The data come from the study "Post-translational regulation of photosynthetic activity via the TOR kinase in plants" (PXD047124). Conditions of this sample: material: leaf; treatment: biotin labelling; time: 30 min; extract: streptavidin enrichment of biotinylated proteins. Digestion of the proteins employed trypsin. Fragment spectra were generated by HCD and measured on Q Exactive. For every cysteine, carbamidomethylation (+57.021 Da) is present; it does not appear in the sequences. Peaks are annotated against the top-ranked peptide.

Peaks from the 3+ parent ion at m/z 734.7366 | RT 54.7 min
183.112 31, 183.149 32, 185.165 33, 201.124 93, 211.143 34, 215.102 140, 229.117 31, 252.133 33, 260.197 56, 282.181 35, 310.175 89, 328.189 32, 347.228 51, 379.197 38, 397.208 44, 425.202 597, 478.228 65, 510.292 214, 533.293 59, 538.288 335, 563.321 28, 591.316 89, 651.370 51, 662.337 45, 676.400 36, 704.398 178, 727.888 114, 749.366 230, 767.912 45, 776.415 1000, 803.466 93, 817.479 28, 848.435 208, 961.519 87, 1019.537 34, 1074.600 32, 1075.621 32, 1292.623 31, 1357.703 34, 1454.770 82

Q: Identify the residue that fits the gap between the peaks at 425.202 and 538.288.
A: Observed difference: 113.086. Matching residue: leucine or isoleucine (L/I). Residue mass: 113.084.

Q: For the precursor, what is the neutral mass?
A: 2201.188 Da, found by subtracting 1.00728 from the m/z and multiplying the difference by 3.

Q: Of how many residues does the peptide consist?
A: 21 residues long.

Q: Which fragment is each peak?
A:
260.20  y2+ +IK
347.23  y3+ +S
533.29  y5+ +GE
662.34  y6+ +E
749.37  y7+ +S
848.44  y8+ +V
961.52  y9+ +L
1074.60  y10+ +L
1454.77  y14+
727.89  y14++
776.42  y15++ +P
310.18  b3+ +(-17.03)-QVV
425.20  b4+ +D
538.29  b5+ +I
651.37  b6+ +I
183.11  a2+
282.18  a3+
397.21  a4+
510.29  a5+
183.15  internal IP-CO
201.12  internal SI
211.14  internal IP
215.10  internal VD
229.12  internal DI
252.13  internal PPG
328.19  internal VDI
478.23  internal PPGPE
591.32  internal PPGPEL

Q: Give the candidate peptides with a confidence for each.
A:
- (-17.03)-QVVDIIPPGPELLVSEGESIK (confidence 99%)

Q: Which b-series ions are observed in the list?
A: b3, b4, b5 and b6.

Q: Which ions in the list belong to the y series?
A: y2, y3, y5, y6, y7, y8, y9, y10, y14 and y15.